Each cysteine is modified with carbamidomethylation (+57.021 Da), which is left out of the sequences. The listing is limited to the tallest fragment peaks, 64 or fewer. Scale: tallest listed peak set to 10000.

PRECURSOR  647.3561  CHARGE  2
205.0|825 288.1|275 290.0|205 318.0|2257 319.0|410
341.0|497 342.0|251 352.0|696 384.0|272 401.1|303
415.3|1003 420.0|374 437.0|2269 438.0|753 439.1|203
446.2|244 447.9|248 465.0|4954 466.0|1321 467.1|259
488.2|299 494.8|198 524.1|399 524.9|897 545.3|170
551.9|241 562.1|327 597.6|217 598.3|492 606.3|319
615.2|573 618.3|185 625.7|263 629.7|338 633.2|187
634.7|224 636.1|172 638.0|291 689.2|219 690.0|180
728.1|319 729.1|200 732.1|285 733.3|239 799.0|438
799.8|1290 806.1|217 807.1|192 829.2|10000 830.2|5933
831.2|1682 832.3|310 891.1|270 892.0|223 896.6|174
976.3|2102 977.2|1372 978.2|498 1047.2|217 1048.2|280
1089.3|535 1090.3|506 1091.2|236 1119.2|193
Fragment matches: 288.1 [y2], 401.1 [y3], 488.2 [y4], 732.1 [y6], 829.2 [y7], 415.3 [y7++], 976.3 [y8], 205.0 [b2], 318.0 [b3], 465.0 [b4], 562.1 [b5], 806.1 [b7], 384.0 [y3-NH3], 290.0 [a3], 437.0 [a4], 466.0 [b4 isotope], 830.2 [y7 isotope], 977.2 [y8 isotope]
Match: GM(ox)IFPPFSIIR
Match confidence: high, 99%
Molecular formula: C62H96N14O14S
Theoretical neutral mass: 1292.6951 Da
Precursor error: +2.0 ppm
Explained intensity: 66%
Cleavages seen: 7 of 10
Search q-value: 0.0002
Measured neutral mass: 1292.698 Da

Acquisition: Cleavage enzyme: trypsin. The method of fragmentation was CID. MS2 resolution: low (0.5 m/z tolerance).